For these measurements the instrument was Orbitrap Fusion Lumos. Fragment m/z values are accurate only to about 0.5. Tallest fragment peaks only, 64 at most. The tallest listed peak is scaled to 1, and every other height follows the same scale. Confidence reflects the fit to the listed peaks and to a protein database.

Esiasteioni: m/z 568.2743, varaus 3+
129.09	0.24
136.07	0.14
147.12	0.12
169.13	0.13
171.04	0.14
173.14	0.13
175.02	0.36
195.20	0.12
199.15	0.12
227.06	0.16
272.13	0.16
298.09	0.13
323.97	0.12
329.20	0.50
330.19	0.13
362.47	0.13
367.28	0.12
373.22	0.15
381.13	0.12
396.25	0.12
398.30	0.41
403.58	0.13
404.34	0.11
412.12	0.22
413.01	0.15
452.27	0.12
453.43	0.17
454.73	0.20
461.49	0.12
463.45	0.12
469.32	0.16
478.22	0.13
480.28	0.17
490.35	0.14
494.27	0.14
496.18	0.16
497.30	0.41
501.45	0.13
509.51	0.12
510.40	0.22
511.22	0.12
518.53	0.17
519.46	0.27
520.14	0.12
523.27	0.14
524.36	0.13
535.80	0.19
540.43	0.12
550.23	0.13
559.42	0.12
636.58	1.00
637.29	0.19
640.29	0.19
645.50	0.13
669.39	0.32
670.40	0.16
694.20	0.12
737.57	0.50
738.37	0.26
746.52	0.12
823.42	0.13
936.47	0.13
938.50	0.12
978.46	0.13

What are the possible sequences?
MSDHRPVLTAVS[Phospho]PGR - 0.99

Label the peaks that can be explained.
{"y1": 175.02, "y3": 329.20, "y4-H3PO4": 398.30, "y4-H2O": 478.22, "y9++": 490.35, "y4": 496.18, "y5-H3PO4": 497.30, "b9-H2O++ or b14+++": 510.40, "b9++": 519.46, "precursor-H3PO4+++": 535.80, "y12-H3PO4++": 636.58, "y7-H3PO4": 669.39, "y7-H3PO4 M+1": 670.40, "y14-H3PO4++": 737.57, "b7": 823.42, "b8": 936.47}

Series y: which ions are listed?
y1, y3, y4 and y9.

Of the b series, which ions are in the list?
b7, b8 and b9.

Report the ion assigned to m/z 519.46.
The peak at m/z 519.46 comes from b9++, that is, the first 9 residues (MSDHRPVLT), charge 2+.

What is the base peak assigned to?
The signal at m/z 636.58 is annotated y12-H3PO4++: the last 12 residues (HRPVLTAVSPGR), charge 2+ after loss of phosphoric acid.